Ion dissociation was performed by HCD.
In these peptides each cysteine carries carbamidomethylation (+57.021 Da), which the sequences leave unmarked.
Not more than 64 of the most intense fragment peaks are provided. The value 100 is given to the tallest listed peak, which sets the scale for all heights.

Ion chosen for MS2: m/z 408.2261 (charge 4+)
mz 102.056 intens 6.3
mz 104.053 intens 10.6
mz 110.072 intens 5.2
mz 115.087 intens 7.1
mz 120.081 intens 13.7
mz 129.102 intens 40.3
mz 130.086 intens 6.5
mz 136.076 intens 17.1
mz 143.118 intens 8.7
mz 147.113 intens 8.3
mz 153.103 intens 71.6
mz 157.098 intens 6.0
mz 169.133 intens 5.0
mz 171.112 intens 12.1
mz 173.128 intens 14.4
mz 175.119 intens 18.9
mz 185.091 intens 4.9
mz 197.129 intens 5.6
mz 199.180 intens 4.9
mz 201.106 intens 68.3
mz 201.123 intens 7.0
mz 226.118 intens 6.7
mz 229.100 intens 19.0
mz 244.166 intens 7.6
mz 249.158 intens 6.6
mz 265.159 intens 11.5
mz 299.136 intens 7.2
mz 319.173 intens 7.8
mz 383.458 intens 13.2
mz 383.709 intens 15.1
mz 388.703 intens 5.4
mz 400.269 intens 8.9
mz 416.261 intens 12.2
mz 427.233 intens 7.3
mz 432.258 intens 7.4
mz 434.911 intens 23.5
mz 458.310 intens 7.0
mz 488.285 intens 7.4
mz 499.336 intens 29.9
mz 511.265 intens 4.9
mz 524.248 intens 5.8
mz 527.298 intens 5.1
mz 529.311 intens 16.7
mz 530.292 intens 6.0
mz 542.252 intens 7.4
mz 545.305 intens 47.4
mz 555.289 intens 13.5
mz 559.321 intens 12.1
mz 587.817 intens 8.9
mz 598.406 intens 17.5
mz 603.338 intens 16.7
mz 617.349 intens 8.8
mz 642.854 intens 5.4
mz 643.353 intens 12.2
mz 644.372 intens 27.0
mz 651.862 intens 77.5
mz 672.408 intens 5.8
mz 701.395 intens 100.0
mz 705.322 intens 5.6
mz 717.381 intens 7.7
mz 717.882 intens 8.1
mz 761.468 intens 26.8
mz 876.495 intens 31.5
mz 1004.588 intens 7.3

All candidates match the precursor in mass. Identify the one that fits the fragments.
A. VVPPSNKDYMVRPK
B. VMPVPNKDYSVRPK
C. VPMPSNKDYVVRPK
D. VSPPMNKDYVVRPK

C
How many b and y ions does each candidate match? 4 for A, 7 for B, 13 for C and 8 for D.

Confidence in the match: 0.99
Fragment annotation:
* 651.862 = y11^2
* 129.102 = y1-H2O
* 876.495 = y7
* 499.336 = y4
* 761.468 = y6
* 434.911 = y11^3
* 598.406 = y5
* 136.076 = imm. Y
* 603.338 = y10^2
* 383.709 = y13^4+i
* 383.458 = y13^4
* 643.353 = y11-NH3^2
* 104.053 = imm. M
* 400.269 = y3
* 147.113 = y1
* 717.882 = y12^2+i
* 717.381 = y12^2
* 244.166 = y2
* 427.233 = int. PSNK
* 1004.588 = y8
* 299.136 = int. PSN
* 130.086 = y1-NH3
* 705.322 = int. PSNKDY
* 197.129 = b2
* 642.854 = y11-H2O^2
* 169.133 = a2